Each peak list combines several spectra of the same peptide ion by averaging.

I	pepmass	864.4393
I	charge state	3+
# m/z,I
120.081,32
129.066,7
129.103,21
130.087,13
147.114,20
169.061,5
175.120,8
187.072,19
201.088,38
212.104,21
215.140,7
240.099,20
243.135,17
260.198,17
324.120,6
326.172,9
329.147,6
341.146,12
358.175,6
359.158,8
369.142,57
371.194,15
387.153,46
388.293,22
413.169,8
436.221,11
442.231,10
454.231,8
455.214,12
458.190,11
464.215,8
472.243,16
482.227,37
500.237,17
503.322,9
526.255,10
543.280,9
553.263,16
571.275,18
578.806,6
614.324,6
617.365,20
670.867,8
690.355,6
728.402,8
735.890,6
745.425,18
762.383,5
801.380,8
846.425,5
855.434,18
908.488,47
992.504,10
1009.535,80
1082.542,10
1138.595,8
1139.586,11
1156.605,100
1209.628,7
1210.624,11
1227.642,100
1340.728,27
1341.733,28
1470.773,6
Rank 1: GIAQAMHREGAELAFTYQNDKLK (confidence 99%)
Chemical formula: C113H179N33O35S; Monoisotopic mass: 2590.2962 Da; Share of listed intensity explained: 69%; Backbone bonds with an ion: 11 of 22; Protein match: Enoyl-[acyl-carrier-protein] reductase [NADH] FabI (fabI, P0AEK4); Location: 23-45
Fragment matches:
147.114: y(1)
260.198: y(2)
388.293: y(3)
503.322: y(4)
617.365: y(5)
745.425: y(6)
908.488: y(7)
1009.535: y(8)
1156.605: y(9)
578.806: y(9)^2
1227.642: y(10)
614.324: y(10)^2
1340.728: y(11)
670.867: y(11)^2
129.103: y(1)-18
130.087: y(1)-17
728.402: y(6)-17
992.504: y(8)-17
1138.595: y(9)-18
1139.586: y(9)-17
1209.628: y(10)-18
1210.624: y(10)-17
855.434: y(15)-17^2
553.263: b(11)-17^2
129.066: int GA
169.061: int EG-18
187.072: int EG
201.088: int AE
215.140: int EL-28
243.135: int EL
358.175: int NDK
371.194: int GAEL
387.153: int EGAE
120.081: imm(F)
1341.733: y(11) iso1

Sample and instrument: The biological source of the sample is Escherichia coli. The fragmentation method was HCD.